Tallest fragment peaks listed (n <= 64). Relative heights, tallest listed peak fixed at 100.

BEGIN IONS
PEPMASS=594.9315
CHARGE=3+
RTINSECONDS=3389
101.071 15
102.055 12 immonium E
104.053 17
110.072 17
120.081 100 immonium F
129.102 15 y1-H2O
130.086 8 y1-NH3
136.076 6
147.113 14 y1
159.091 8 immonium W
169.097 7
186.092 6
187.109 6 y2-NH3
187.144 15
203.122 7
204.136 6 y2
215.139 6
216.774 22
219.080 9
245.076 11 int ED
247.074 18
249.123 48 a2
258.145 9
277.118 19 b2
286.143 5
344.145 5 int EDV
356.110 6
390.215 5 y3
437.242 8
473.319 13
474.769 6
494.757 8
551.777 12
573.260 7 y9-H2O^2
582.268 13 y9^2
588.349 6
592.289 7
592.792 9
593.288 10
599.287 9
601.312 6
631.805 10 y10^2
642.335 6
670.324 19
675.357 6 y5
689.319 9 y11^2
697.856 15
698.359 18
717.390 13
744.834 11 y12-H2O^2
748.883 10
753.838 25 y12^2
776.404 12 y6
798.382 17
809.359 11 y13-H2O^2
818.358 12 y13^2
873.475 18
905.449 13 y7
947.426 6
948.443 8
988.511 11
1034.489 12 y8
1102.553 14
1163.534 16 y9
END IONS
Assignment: FEEDVEEETERWGK
Confidence: 99%
Runners-up: none close
Elemental formula: C77H111N19O30
Matched intensity: 50%
Bond coverage: 12 of 13
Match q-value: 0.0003
Measured neutral mass: 1781.773 Da
Residues the ladder does not order: E10-R11

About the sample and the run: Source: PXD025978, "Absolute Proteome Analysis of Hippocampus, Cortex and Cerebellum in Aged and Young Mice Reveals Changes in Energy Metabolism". The biological source of the sample is Mus musculus. Sample details: strain: C57BL/10J; extract: SDS lysate, MED FASP LysC and trypsin digest. Proteins were proteolysed with trypsin. Spectra from Q Exactive HF, fragmentation method HCD.